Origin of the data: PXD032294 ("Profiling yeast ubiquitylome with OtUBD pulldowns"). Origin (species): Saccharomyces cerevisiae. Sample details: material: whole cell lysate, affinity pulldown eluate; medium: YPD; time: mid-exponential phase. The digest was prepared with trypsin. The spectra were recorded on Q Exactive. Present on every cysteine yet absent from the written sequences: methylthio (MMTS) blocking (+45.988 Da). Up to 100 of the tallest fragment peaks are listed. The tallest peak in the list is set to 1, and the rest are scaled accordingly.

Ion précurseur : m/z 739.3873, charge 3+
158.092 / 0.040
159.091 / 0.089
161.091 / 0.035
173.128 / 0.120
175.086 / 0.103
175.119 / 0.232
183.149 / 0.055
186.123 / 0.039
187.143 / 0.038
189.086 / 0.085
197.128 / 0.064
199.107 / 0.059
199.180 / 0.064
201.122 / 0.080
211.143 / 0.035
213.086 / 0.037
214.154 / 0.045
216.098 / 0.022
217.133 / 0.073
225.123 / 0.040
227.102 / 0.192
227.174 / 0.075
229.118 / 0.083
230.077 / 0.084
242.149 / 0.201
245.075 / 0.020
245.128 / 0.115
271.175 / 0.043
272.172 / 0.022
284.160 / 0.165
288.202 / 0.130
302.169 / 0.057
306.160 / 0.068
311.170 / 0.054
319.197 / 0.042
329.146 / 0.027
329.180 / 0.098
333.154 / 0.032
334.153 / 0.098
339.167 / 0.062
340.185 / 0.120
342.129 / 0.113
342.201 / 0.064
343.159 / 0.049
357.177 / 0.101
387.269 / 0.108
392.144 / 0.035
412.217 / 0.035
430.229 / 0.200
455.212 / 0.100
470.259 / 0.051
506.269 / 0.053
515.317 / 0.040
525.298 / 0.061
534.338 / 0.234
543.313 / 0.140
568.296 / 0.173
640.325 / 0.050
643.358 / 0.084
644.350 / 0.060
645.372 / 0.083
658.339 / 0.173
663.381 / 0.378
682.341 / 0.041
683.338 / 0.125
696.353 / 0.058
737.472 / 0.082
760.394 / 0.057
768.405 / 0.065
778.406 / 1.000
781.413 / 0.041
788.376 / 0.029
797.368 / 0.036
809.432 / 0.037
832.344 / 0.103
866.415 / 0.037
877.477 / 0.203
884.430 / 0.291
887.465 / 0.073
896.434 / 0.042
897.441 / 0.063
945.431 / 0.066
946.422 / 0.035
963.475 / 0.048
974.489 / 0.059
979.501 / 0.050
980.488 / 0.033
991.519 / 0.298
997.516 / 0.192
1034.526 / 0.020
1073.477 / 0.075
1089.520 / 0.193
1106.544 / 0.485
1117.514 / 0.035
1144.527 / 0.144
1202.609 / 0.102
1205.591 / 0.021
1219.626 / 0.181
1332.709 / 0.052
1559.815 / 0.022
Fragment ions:
158.092 y1-NH3
161.091 a2
173.128 int SI-CO
175.119 y1
189.086 b2
199.107 int PE-CO
199.180 int LL-CO
201.122 int SI
213.086 int DP
214.154 int IQ-CO
227.102 int PE
227.174 int LL
229.118 int ID
230.077 int DN
242.149 int IQ
245.075 int DE
271.175 y2-NH3
284.160 b3-H2O
288.202 y2
302.169 b3
311.170 int SIQ-H2O
329.146 int DNV
329.180 int SIQ
340.185 int PEL
342.129 int DPE
342.201 int LLD
343.159 int LDN
357.177 int QID
387.269 y3
392.144 int DEF
412.217 b4-H2O
430.229 b4
455.212 int IDPE
470.259 int IQID
515.317 a5
525.298 b5-H2O
534.338 y4
543.313 b5
568.296 int PELLD
640.325 b6-H2O
645.372 y5-H2O
658.339 b6
663.381 y5
682.341 int PELLDN
760.394 y6-H2O
778.406 y6
866.415 b8-H2O
877.477 y7
884.430 b8
974.489 y8-NH3
979.501 b9-H2O
980.488 b9-NH3
991.519 y8
997.516 b9
1089.520 y9-NH3
1106.544 y9
1202.609 y10-NH3
1219.626 y10
1332.709 y11
Call: TSIQIDPELLDNVDEFVIR
Estimated confidence: 99%
Theoretical neutral mass: 2215.1372 Da | Matched intensity: 76% | Bonds covered: 16 of 18 | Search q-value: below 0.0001 | Protein's organism: Saccharomyces cerevisiae | Neutral mass: 2215.140 Da